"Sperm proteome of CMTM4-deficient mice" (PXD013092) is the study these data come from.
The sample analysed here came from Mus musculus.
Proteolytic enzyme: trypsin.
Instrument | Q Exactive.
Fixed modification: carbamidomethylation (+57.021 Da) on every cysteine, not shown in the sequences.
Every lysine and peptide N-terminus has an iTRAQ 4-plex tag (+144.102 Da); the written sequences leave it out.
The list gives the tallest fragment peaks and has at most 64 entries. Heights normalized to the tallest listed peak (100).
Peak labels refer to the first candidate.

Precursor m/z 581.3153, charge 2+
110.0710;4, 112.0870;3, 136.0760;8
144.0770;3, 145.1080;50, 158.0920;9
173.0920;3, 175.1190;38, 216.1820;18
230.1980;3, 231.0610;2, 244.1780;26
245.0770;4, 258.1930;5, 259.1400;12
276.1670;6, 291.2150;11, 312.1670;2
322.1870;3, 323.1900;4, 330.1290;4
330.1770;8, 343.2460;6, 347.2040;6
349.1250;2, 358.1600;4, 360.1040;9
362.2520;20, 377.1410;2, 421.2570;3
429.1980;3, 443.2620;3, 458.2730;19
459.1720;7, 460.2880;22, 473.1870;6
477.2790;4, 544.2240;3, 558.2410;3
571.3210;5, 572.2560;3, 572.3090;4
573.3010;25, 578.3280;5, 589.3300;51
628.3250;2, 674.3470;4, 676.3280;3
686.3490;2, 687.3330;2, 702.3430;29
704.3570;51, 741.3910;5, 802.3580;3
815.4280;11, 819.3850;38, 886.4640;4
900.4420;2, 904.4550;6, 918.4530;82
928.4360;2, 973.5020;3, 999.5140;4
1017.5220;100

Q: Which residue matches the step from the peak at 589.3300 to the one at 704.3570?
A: Difference 115.0270, in line with aspartate (D) (residue mass 115.0269).

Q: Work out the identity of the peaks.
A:
ion	m/z
y1 +R	175.1190
y2 +T	276.1670
y3 +A	347.2040
y4 +L	460.2880
y5 +E	589.3300
y6 +D	704.3570
y7 +D	819.3850
y8 +V	918.4530
b1 +V	244.1780
b2 +V	343.2460
b3 +D	458.2730
b4 +D	573.3010
b5 +E	702.3430
b6 +L	815.4280
b7 +A	886.4640
y1-NH3	158.0920
y2-NH3	259.1400
y3-NH3	330.1770
y4-NH3	443.2620
y5-H2O	571.3210
y6-H2O	686.3490
y6-NH3	687.3330
y7-NH3	802.3580
y8-H2O	900.4420
a1	216.1820
a5	674.3470
precursor-H2O^2	572.3090
internal-AT	173.0920
internal-DD	231.0610
internal-DE	245.0770
internal-VDD	330.1290
internal-DEL	358.1600
internal-DDE	360.1040
internal-DELA	429.1980
internal-VDDE	459.1720
internal-DDEL	473.1870
imm R-NH3	112.0870
cleaved tag	145.1080

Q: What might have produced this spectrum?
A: VVDDELATR
Est. probability: 0.99

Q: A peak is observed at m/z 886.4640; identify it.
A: m/z 886.4640 is labelled b7, which refers to the first 7 residues (VVDDELA), charge 1+.

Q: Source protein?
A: Pyruvate dehydrogenase protein X component, mitochondrial (Pdhx, Q8BKZ9), residues 477 to 485.